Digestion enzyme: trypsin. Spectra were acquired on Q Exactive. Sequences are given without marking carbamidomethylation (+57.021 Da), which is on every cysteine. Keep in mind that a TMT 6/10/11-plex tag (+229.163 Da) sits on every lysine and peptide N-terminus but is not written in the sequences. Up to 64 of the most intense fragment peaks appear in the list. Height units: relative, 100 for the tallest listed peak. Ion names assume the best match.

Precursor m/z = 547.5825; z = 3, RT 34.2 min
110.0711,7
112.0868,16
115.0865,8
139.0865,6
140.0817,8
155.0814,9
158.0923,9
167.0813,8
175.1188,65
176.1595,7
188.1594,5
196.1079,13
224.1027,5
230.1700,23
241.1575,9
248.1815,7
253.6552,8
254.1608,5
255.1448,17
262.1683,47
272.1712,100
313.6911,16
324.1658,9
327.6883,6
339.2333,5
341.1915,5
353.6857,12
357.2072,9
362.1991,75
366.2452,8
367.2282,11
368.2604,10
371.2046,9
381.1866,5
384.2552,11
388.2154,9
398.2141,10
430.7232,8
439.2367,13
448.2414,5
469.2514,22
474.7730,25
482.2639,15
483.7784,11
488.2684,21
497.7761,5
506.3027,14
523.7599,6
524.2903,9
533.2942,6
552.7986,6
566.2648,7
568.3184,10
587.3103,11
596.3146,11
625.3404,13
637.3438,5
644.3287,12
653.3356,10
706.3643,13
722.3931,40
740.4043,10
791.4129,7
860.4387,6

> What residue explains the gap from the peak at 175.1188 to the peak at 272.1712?
Subtraction gives 97.0524, which matches the residue mass of proline (P) (97.0528).

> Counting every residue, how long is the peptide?
It contains 12 residues.

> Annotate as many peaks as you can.
| m/z | ion |
|---|---|
| 175.1188 | y(1) |
| 272.1712 | y(2) |
| 367.2282 | b(1) |
| 262.1683 | b(2)^2 |
| 327.6883 | b(3)^2 |
| 158.0923 | y(1)-17 |
| 254.1608 | y(2)-18 |
| 255.1448 | y(2)-17 |
| 341.1915 | y(3)-98 |
| 398.2141 | y(4)-98 |
| 469.2514 | y(5)-98 |
| 568.3184 | y(6)-98 |
| 625.3404 | y(7)-98 |
| 722.3931 | y(8)-98 |
| 506.3027 | b(2)-17 |
| 253.6552 | b(2)-17^2 |
| 637.3438 | b(3)-17 |
| 362.1991 | b(4)-98^2 |
| 439.2367 | b(6)-98^2 |
| 524.2903 | b(8)-98^2 |
| 552.7986 | b(9)-98^2 |
| 339.2333 | a(1) |
| 155.0814 | internal PG |
| 110.0711 | imm H |
| 112.0868 | imm R-17 |
| 230.1700 | tag ion |

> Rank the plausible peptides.
HRMS[Phospho]PGVAGS[Phospho]PR
Probability: 0.99

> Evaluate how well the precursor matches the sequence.
m/z calculated: 547.5825. Resulting error: -0.1 ppm.